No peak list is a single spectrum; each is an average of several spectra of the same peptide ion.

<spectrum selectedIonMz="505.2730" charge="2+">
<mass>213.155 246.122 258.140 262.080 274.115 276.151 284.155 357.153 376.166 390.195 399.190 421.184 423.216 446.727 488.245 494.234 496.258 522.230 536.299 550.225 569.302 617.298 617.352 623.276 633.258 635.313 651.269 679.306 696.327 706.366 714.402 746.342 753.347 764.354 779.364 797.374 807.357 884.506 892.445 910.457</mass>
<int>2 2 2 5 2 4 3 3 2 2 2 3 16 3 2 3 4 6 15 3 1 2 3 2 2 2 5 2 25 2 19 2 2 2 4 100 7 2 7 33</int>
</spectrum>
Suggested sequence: VLTC[Carbamidomethyl]LFEK
Posterior probability: 99%
Mods: carbamidomethylation on C4
Molecular formula: C46H76N10O13S
Calculated monoisotopic mass: 1008.5314 Da
Fragment annotation: 797.37 y6, 910.46 y7, 696.33 y5, 423.22 y3, 536.30 y4, 892.45 y7-H2O, 522.23 internal TC[Carbamidomethyl]LF, 262.08 internal TC[Carbamidomethyl], 779.36 y6-H2O, 496.26 parent-H2O++, 276.15 y2, 446.73 y7-H2O++, 421.18 internal C[Carbamidomethyl]LF, 550.23 internal C[Carbamidomethyl]LFE, 488.25 internal LTC[Carbamidomethyl]L, 258.14 y2-H2O, 213.16 b2, 274.12 internal C[Carbamidomethyl]L, 399.19 y6++, 679.31 y5-NH3, 246.12 internal C[Carbamidomethyl]L-CO, 390.20 internal LFE, 569.30 b5-H2O

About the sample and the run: Sample organism: Zea mays. Fragmentation mode: CID.